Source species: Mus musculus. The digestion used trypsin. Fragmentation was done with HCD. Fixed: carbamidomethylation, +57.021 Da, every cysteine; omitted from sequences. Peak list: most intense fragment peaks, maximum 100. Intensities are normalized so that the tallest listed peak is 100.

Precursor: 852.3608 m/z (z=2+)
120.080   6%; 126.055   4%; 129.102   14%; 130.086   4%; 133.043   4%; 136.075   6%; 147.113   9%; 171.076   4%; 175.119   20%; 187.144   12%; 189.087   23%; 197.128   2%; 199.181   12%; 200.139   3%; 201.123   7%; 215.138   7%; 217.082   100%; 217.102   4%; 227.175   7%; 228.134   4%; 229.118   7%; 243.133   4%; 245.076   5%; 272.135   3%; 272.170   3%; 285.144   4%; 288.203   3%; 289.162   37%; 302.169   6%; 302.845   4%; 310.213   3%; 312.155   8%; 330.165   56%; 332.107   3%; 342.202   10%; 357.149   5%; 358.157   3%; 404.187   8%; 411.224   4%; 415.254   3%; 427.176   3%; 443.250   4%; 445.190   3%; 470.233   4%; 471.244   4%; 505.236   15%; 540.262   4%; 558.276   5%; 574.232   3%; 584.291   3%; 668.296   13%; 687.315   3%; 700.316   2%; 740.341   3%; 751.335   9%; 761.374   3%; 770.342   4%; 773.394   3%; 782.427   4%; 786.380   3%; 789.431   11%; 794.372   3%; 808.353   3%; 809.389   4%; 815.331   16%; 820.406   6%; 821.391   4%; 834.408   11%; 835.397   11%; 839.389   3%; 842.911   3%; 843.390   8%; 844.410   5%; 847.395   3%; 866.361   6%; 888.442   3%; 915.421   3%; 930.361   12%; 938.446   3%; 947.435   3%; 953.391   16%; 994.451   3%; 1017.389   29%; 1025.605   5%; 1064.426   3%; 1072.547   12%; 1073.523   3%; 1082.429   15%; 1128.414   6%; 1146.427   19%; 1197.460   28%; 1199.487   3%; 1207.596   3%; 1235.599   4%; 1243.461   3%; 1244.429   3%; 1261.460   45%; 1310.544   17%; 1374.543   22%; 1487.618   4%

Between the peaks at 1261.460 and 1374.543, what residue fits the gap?
The step is 113.083; leucine or isoleucine (L/I) has residue mass 113.084 and matches it.

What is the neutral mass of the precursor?
From (m/z − 1.00728) × 2 we get 1702.707 Da.

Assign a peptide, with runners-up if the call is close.
SEILDESDM[+15.9949]YTDNR, 99%

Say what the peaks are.
imm. Y (136.075), y1+ (175.119), a2+ (189.087), internal IL-CO (199.181), internal LD-CO (201.123), internal EI-CO (215.138), b2+ (217.082), internal IL (227.175), internal LD (229.118), internal EI (243.133), internal DE (245.076), y2-NH3+ (272.135), y2+ (289.162), a3+ (302.169), b3-H2O+ (312.155), b3+ (330.165), internal DES (332.107), internal ILD (342.202), internal LDE (358.157), y3+ (404.187), a4+ (415.254), b4+ (443.250), internal LDES (445.190), internal EILD (471.244), y4+ (505.236), b5-H2O+ (540.262), b5+ (558.276), y5+ (668.296), b6+ (687.315), y6-CH4SO+ (751.335), y6+ (815.331), y7-CH4SO+ (866.361), y7+ (930.361), y8-CH4SO+ (953.391), y8+ (1017.389), y9-CH4SO+ (1082.429), y9-H2O+ (1128.414), y9+ (1146.427), y10-CH4SO+ (1197.460), b10+ (1199.487), y10-H2O+ (1243.461), y10-NH3+ (1244.429), y10+ (1261.460), y11-CH4SO+ (1310.544), y11+ (1374.543), y12+ (1487.618)

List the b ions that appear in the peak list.
b2, b3, b4, b5, b6 and b10.

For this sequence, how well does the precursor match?
Computed m/z 852.3569, giving +4.6 ppm error.